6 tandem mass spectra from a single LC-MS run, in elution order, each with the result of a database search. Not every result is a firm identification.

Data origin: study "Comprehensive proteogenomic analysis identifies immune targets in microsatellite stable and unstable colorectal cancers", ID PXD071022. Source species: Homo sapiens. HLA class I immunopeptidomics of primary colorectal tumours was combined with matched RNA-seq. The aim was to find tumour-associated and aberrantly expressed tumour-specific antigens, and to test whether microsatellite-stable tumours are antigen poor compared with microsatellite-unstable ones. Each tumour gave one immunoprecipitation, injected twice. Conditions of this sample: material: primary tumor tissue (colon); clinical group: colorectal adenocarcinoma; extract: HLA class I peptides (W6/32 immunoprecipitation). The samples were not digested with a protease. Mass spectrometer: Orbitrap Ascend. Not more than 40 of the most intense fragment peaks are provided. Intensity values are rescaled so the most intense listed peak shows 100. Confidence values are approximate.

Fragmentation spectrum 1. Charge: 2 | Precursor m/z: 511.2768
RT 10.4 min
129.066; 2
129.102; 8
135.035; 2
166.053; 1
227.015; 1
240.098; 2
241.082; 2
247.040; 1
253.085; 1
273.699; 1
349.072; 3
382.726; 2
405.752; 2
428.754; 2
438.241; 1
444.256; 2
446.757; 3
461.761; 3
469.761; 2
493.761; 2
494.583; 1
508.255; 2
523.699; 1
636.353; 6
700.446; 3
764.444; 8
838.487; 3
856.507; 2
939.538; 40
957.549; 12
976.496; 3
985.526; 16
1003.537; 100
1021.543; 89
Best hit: EQKKRVSM[+15.9949]
Estimated confidence: 90%
Not ruled out: n/a
Chemical formula: C41H76N14O14S
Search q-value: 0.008
Fragment assignments: 166.053 [y1]; 240.098 [b2-18]; 241.082 [b2-17]; 253.085 [y2]; 382.726 [y6^2+]; 428.754 [b7^2+]; 438.241 [y7-17^2+]; 444.256 [y4-64]; 446.757 [y7^2+]; 508.255 [y4]; 636.353 [y5]; 700.446 [y6-64]; 764.444 [y6]; 838.487 [b7-18]; 856.507 [b7]; 1021.543 [p]

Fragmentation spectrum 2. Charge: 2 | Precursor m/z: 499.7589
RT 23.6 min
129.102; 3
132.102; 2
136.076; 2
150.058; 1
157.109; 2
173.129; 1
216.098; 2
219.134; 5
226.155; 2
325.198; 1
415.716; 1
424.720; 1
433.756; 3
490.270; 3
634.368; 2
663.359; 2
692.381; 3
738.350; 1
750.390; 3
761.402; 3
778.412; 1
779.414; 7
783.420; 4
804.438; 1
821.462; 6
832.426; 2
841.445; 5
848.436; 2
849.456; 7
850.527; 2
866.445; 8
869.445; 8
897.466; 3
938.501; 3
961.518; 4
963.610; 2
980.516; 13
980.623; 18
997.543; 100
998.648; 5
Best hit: TNYRKSVM
Estimated confidence: 90%
Not ruled out: n/a
Chemical formula: C42H71N13O13S
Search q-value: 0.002
Fragment assignments: 136.076 [imm(Y)]; 150.058 [y1]; 216.098 [b2]; 663.359 [b5]; 750.390 [b6]; 783.420 [y6]; 821.462 [a7]; 832.426 [b7-17]; 849.456 [b7]; 897.466 [y7]

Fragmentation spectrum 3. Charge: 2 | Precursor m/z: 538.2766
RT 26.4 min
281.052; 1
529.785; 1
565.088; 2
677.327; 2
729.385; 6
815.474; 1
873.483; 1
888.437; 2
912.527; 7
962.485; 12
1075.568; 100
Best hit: TPVTPQKSSM
Estimated confidence: 60%
Not ruled out: n/a
Fragment assignments: 677.327 [y6]

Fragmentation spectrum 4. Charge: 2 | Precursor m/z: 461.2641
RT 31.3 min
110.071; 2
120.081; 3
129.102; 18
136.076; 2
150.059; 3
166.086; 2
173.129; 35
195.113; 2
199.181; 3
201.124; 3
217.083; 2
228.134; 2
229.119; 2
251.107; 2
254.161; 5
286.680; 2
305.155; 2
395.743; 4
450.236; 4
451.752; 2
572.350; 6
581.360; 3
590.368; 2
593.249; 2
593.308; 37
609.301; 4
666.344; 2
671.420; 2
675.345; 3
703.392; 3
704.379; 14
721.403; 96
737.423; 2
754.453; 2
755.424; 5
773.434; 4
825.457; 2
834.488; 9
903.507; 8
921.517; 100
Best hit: SLKSRVTM
Estimated confidence: 99%
Not ruled out: n/a
Chemical formula: C38H72N12O12S
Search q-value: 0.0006
Fragment assignments: 150.059 [y1]; 173.129 [a2]; 201.124 [b2]; 251.107 [y2]; 286.680 [b5^2+]; 572.350 [b5]; 593.308 [y5]; 671.420 [b6]; 703.392 [y6-18]; 704.379 [y6-17]; 721.403 [y6]; 754.453 [b7-18]; 834.488 [y7]; 921.517 [p]

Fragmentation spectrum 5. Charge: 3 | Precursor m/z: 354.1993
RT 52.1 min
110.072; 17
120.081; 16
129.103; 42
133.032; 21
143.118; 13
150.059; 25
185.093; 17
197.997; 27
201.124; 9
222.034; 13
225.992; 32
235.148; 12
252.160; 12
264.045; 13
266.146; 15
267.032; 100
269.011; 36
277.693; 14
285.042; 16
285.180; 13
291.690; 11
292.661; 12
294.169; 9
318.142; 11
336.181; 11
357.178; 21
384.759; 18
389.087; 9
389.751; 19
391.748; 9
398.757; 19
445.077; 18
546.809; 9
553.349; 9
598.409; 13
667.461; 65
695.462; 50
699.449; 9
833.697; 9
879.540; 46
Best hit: QRLALITDM
Estimated confidence: 99%
Not ruled out: n/a
Chemical formula: C45H81N13O14S
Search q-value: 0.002
Fragment assignments: 150.059 [y1]; 235.148 [b4^2+]; 291.690 [b5^2+]; 389.751 [b7-18^2+]; 398.757 [b7^2+]; 667.461 [a6]; 695.462 [b6]

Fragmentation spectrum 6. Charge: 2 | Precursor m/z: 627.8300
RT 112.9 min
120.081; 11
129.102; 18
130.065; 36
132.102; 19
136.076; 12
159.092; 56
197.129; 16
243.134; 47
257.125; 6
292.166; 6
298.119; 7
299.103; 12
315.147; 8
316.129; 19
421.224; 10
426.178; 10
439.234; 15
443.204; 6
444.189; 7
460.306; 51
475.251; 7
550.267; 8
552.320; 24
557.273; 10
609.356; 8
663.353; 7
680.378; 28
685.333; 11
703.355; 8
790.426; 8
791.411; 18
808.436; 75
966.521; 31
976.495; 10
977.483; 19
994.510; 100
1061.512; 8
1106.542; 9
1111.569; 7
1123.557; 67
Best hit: KYFLQQWEL
Estimated confidence: 99%
Not ruled out: n/a
Chemical formula: C62H87N13O15
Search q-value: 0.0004
Fragment assignments: 120.081 [imm(F)]; 132.102 [y1]; 136.076 [imm(Y)]; 159.092 [imm(W)]; 243.134 [y2-18]; 257.125 [internal QQ]; 292.166 [b2]; 298.119 [internal WE-18]; 315.147 [internal QW]; 316.129 [internal WE]; 421.224 [b3-18]; 426.178 [internal QWE-18]; 439.234 [b3]; 443.204 [internal QQW]; 444.189 [internal QWE]; 552.320 [b4]; 557.273 [y4-18]; 663.353 [b5-17]; 680.378 [b5]; 685.333 [y5-18]; 790.426 [b6-18]; 791.411 [b6-17]; 808.436 [b6]; 966.521 [a7]; 976.495 [b7-18]; 977.483 [b7-17]; 994.510 [b7]; 1123.557 [b8]